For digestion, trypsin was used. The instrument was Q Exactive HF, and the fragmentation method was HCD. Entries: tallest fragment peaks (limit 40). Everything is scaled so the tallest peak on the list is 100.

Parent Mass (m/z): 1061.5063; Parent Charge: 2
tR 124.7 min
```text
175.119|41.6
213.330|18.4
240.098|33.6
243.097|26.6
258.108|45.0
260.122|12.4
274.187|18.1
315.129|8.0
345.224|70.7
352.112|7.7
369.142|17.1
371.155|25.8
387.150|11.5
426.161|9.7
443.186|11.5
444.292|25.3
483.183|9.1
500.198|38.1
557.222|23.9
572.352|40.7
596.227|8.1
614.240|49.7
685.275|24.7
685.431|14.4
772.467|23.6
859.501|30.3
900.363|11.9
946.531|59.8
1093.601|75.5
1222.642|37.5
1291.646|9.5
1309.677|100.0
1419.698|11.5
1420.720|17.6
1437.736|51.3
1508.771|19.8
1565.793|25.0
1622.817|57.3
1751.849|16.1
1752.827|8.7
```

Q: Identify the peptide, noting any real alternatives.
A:
  (+42.01)-AEQEGGAQSEFSSSIQVAVR (secure)

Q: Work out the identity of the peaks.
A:
175.12	y1
274.19	y2
345.22	y3
444.29	y4
572.35	y5
685.43	y6
772.47	y7
859.50	y8
946.53	y9
1093.60	y10
1222.64	y11
1309.68	y12
1437.74	y13
1508.77	y14
1565.79	y15
1622.82	y16
1751.85	y17
243.10	b2
371.16	b3
500.20	b4
557.22	b5
614.24	b6
685.28	b7
900.36	b9
1420.72	y13-17
596.23	b6-18
240.10	int. EQ-18
258.11	int. EQ
315.13	int. QEG
369.14	int. EQE-18
387.15	int. EQE

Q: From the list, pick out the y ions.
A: y1, y2, y3, y4, y5, y6, y7, y8, y9, y10, y11, y12, y13, y14, y15, y16 and y17.

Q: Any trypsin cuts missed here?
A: Zero missed sites.

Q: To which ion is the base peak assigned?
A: The peak at m/z 1309.677 is y12: the last 12 residues (SEFSSSIQVAVR), charge 1+.

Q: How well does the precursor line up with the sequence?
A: m/z (calc) = 1061.5060; error = +0.3 ppm.